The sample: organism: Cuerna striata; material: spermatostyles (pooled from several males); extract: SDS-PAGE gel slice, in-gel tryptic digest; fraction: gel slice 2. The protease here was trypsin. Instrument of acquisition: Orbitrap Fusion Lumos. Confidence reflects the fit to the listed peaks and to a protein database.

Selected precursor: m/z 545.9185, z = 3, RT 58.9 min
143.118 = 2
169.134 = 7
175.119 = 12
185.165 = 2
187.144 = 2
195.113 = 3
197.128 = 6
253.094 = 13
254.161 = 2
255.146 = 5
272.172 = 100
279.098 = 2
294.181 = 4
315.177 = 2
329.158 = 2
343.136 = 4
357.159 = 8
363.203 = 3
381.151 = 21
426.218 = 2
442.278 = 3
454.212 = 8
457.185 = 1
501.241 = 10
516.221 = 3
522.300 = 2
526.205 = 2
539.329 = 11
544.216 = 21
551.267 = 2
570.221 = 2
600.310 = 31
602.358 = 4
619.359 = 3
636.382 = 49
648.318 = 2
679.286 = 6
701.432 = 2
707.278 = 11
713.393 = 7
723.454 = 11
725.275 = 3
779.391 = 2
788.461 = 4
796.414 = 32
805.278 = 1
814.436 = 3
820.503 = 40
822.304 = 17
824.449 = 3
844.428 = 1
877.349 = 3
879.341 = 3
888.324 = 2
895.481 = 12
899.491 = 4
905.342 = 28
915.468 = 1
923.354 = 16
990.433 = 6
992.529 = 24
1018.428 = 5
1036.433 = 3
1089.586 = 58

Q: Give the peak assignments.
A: y1 +R (175.119); y2 +P (272.172); y4 +ND (501.241); y5 +V (600.310); y6 +I (713.393); y7 +T (814.436); b2 +DH (253.094); b3 +Q (381.151); b4 +Y (544.216); b5 +Y (707.278); b6 +D (822.304); b7 +T (923.354); b8 +I (1036.433); y2-18 (254.161); y2-17 (255.146); b4-18 (526.205); b6-17 (805.278); b7-18 (905.342); b8-18 (1018.428); a4 (516.221); a5 (679.286); YD internal (279.098); QYYD internal (570.221)

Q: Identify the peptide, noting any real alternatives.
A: DHQYYDTIVNDPR
How sure: confident